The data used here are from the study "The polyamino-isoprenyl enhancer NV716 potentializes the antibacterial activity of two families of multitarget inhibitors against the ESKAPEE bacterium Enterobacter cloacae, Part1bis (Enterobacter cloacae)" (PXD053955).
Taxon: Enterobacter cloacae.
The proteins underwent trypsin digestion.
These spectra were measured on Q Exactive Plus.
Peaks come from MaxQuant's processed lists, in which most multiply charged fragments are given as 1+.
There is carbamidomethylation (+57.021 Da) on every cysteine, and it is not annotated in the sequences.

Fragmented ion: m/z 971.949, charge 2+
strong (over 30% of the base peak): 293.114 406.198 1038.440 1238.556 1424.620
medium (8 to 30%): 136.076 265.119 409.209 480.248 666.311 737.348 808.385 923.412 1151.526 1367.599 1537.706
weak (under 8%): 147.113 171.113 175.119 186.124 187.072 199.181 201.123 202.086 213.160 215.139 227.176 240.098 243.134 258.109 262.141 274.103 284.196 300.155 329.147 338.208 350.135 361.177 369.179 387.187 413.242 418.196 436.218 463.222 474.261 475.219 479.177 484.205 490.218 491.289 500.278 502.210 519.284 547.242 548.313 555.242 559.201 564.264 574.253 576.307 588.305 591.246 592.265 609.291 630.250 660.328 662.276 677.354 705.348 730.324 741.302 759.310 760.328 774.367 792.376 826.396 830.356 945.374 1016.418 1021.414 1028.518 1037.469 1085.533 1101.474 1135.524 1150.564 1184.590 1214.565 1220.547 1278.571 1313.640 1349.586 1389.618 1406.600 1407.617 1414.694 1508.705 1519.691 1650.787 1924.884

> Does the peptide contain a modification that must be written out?
No reportable modification.

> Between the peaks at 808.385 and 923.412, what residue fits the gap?
Measured gap 115.027 versus residue mass 115.027: a match to aspartate (D).

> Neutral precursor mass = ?
1941.883 Da, obtained as 2 × (m/z − 1.00728).

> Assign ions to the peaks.
147.113 y1, 262.141 y2, 409.209 y3, 480.248 y4, 609.291 y5, 666.311 y6, 737.348 y7, 808.385 y8, 923.412 y9, 1038.440 y10, 1151.526 y11, 1238.556 y12, 1367.599 y13, 1424.620 y14, 1537.706 y15, 1650.787 y16, 293.114 b2, 406.198 b3, 519.284 b4, 576.307 b5, 705.348 b6, 792.376 b7, 1135.524 b10, 463.222 y4-NH3, 592.265 y5-NH3, 1021.414 y10-NH3, 1220.547 y12-H2O, 1349.586 y13-H2O, 1406.600 y14-H2O, 1519.691 y15-H2O, 774.367 b7-H2O, 265.119 a2, 491.289 a4, 548.313 a5, 677.354 a6, 171.113 int(LG), 187.072 int(GE), 199.181 int(LL-CO), 201.123 int(SI), 215.139 int(EL-CO), 227.176 int(LL), 243.134 int(EL), 258.109 int(DAA), 274.103 int(GES), 284.196 int(LLG), 300.155 int(LGE), 329.147 int(AAGE), 387.187 int(LGES), 413.242 int(ELLG), 136.076 imm. Y

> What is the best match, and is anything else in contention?
1. YELLGESIDDAAGEAFDK	secure, 99%

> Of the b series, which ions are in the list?
b2, b3, b4, b5, b6, b7 and b10.

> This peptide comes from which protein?
tRNA N6-adenosine threonylcarbamoyltransferase (gcp, A0A144P1Z6), residues 151 to 168 (not unique: other genes encoding it, 2).

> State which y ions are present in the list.
y1, y2, y3, y4, y5, y6, y7, y8, y9, y10, y11, y12, y13, y14, y15 and y16.